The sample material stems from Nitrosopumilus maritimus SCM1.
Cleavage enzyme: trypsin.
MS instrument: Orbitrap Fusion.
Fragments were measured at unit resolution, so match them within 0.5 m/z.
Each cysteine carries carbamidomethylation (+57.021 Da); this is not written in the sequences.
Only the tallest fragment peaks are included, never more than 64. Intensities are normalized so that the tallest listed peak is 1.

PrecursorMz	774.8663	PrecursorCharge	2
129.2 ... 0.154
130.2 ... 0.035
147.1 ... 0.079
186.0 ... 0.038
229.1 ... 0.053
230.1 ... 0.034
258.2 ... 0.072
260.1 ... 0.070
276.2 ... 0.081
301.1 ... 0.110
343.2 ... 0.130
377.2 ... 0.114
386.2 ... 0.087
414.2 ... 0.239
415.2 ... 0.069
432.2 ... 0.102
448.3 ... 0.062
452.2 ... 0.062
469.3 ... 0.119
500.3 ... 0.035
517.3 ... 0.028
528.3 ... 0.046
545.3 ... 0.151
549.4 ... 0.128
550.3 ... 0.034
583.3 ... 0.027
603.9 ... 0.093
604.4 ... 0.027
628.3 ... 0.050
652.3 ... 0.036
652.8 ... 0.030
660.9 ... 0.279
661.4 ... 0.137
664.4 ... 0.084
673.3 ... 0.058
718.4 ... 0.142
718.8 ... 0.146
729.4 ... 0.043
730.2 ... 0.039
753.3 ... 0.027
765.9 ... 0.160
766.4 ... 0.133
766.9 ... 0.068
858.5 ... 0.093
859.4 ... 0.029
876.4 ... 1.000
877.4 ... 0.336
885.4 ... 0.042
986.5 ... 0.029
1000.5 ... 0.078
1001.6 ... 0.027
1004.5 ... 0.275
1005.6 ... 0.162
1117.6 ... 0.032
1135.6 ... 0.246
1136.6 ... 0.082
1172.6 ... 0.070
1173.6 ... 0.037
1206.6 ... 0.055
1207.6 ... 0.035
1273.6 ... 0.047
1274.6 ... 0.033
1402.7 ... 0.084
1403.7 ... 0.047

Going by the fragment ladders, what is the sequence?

For precursor m/z 774.8663 and charge 2+: neutral mass 1547.718 Da.

y ladder from the C-terminus, baseline water + proton = 19.018:
y1 147.1: +128.1 = K/Q
y2 276.2: +129.1 = E
y3 377.2: +101.0 = T
y4 448.3: +71.1 = A
y5 549.4: +101.1 = T
y6 664.4: +115.0 = D
y8 876.4: +212.0 = tentatively D + P, or L/I + V, order unknown
y9 1004.5: +128.1 = K/Q
y10 1135.6: +131.1 = M
y11 1206.6: +71.0 = A
Between the last y ion and the whole peptide (MH+): 342.1 = tentatively R + W, order unknown

b series, N-terminal end first, starting from the mass of a proton (1.007):
b2 229.1: +228.1 = tentatively D + L/I, or E + V, or M + P, or N + N, order unknown
b3 343.2: +114.1 = N
b4 414.2: +71.0 = A
b5 545.3: +131.1 = M
b6 673.3: +128.0 = K/Q
b8 885.4: +212.1 = tentatively D + P, or L/I + V, order unknown
b9 1000.5: +115.1 = D
b11 1172.6: +172.1 = tentatively A + T, or D + G, order unknown
b12 1273.6: +101.0 = T
b13 1402.7: +129.1 = E
From the last b ion up to MH+ less water: 128.0 = K/Q

So far the sequence reads [228.1]NAM(K/Q)[212.1]DTATE(K/Q), with masses in place of the unread parts.

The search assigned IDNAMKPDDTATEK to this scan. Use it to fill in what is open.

228.1 = ID (calculated 228.111)
212.1 = PD (calculated 212.080)
Calculated mass 1547.714 Da; observed 1547.718 Da.

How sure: 99%
Peak labels: 147.1 -> y_1, 276.2 -> y_2, 377.2 -> y_3, 448.3 -> y_4, 549.4 -> y_5, 664.4 -> y_6, 876.4 -> y_8, 1004.5 -> y_9, 1135.6 -> y_10, 1206.6 -> y_11, 603.9 -> y_11++, 660.9 -> y_12++, 718.8 -> y_13++, 229.1 -> b_2, 343.2 -> b_3, 414.2 -> b_4, 545.3 -> b_5, 673.3 -> b_6, 885.4 -> b_8, 1000.5 -> b_9, 1172.6 -> b_11, 1273.6 -> b_12, 1402.7 -> b_13, 129.2 -> y_1-H2O, 258.2 -> y_2-H2O, 858.5 -> y_8-H2O, 986.5 -> y_9-H2O, 1117.6 -> y_10-H2O, 528.3 -> b_5-NH3, 517.3 -> a_5, 386.2 -> a_4 or b_7++, 765.9 -> precursor-H2O++, 415.2 -> b_4 M+1, 550.3 -> y_5 M+1, 877.4 -> y_8 M+1, 1001.6 -> b_9 M+1, 1005.6 -> y_9 M+1, 1136.6 -> y_10 M+1, 1173.6 -> b_11 M+1, 1207.6 -> y_11 M+1, 1274.6 -> b_12 M+1, 1403.7 -> b_13 M+1